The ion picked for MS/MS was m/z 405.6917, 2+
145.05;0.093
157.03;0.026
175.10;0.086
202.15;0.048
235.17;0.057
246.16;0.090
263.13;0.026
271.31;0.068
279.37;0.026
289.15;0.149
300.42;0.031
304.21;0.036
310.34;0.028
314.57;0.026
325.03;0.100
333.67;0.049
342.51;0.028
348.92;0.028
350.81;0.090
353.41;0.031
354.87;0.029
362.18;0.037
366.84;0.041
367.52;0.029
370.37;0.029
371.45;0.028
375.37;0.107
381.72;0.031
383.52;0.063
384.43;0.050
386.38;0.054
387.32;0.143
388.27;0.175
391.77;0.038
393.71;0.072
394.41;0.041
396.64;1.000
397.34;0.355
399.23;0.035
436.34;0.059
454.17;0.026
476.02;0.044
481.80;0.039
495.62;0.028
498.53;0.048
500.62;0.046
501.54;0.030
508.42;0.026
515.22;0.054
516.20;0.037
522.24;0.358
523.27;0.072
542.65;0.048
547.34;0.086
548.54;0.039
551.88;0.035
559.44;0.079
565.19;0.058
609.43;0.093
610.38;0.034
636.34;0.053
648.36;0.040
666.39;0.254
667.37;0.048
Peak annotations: 175.10 -> y1, 246.16 -> y2, 375.37 -> y3, 522.24 -> y4, 609.43 -> y5, 666.39 -> y6, 145.05 -> b2, 202.15 -> b3, 289.15 -> b4, 436.34 -> b5, 565.19 -> b6, 636.34 -> b7, 648.36 -> y6-H2O, 547.34 -> b6-H2O, 396.64 -> precursor-H2O 2+, 523.27 -> y4 iso1, 610.38 -> y5 iso1, 667.37 -> y6 iso1
Candidates:
1. SGGSFEAR 99%
PTMs: none
Elemental formula: C33H51N11O13
Precursor error: +2.5 ppm
Share of listed intensity explained: 52%
Backbone bonds with an ion: 6 of 7
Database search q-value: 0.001

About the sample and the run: Organisms in this study: Bathymodiolus thermophilus and Bathymodiolus azoricus. The proteins underwent trypsin digestion. The fragment scans are low resolution (about ±0.5 m/z).